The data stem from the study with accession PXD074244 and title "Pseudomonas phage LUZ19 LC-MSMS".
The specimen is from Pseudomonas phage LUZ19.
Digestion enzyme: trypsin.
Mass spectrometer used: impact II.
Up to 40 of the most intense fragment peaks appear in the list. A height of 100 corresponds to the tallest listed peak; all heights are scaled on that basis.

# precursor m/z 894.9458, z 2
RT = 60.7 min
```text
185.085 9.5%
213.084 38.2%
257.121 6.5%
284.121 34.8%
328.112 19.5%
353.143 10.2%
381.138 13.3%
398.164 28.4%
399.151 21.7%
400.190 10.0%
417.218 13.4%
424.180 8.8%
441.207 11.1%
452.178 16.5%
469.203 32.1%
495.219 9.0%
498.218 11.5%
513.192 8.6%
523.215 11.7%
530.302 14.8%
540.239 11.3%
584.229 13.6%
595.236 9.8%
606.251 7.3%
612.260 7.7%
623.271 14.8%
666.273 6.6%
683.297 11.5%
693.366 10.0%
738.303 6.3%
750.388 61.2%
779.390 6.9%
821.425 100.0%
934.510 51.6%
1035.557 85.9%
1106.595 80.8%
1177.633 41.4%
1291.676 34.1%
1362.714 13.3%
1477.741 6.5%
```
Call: VDPDANAATIAGYLNQR [very strong]
Mods: none
Calculated monoisotopic mass: 1787.8802 Da
Precursor error: -1.8 ppm
Explained intensity: 80%
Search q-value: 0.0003
From protein: Tail tubular protein B (gp34, A9J7C0)
Precursor neutral mass: 1787.877 Da
Order not shown by the fragments: V1-P3, N15-R17
Peaks accounted for:
```text
185.085 9.5% <none>
213.084 38.2% <none>
257.121 6.5% <none>
284.121 34.8% <internal-PDA>
328.112 19.5% <internal-DPD>
353.143 10.2% <none>
381.138 13.3% <none>
398.164 28.4% <internal-PDAN>
399.151 21.7% <internal-DPDA>
400.190 10.0% <y3-NH3>
417.218 13.4% <y3>
424.180 8.8% <none>
441.207 11.1% <none>
452.178 16.5% <none>
469.203 32.1% <internal-PDANA>
495.219 9.0% <none>
498.218 11.5% <b5>
513.192 8.6% <none>
523.215 11.7% <none>
530.302 14.8% <y4>
540.239 11.3% <internal-PDANAA>
584.229 13.6% <none>
595.236 9.8% <b6-NH3>
606.251 7.3% <none>
612.260 7.7% <b6>
623.271 14.8% <none>
666.273 6.6% <b7-NH3>
683.297 11.5% <b7>
693.366 10.0% <y5>
738.303 6.3% <none>
750.388 61.2% <y6>
779.390 6.9% <y15-NH3 2+>
821.425 100.0% <y7>
934.510 51.6% <y8>
1035.557 85.9% <y9>
1106.595 80.8% <y10>
1177.633 41.4% <y11>
1291.676 34.1% <y12>
1362.714 13.3% <y13>
1477.741 6.5% <y14>
```